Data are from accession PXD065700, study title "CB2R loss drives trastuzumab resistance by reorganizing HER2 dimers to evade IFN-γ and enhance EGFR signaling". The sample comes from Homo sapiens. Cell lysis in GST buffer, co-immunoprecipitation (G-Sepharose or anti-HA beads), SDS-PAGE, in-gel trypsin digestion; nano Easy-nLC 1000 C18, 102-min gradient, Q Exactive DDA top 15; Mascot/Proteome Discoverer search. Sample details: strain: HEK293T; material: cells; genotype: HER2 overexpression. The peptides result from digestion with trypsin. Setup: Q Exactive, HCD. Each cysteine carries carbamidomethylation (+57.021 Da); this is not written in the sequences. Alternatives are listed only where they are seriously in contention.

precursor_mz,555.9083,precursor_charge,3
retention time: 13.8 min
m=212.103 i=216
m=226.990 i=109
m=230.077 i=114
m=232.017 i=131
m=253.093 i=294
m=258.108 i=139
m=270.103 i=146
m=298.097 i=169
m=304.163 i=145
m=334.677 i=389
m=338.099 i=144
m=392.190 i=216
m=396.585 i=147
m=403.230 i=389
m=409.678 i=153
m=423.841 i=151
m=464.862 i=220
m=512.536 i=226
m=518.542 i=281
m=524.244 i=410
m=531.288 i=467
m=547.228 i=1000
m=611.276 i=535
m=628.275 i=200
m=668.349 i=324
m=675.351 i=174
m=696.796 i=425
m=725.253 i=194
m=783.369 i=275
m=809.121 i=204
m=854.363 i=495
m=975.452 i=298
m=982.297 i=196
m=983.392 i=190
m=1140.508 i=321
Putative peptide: LCHDNNEDHQLDR
Chance of being right: 99%
Molecular formula: C65H100N24O26S
Mass error: +4.2 ppm
Bonds covered: 7 of 12
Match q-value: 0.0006
Order not shown by the fragments: L1-C2, N5-E7, L11-R13
Ions assigned: 334.677 -> y5^2, 392.190 -> y6^2, 403.230 -> y3, 531.288 -> y4, 628.275 -> y10^2, 668.349 -> y5, 696.796 -> y11^2, 783.369 -> y6, 1140.508 -> y9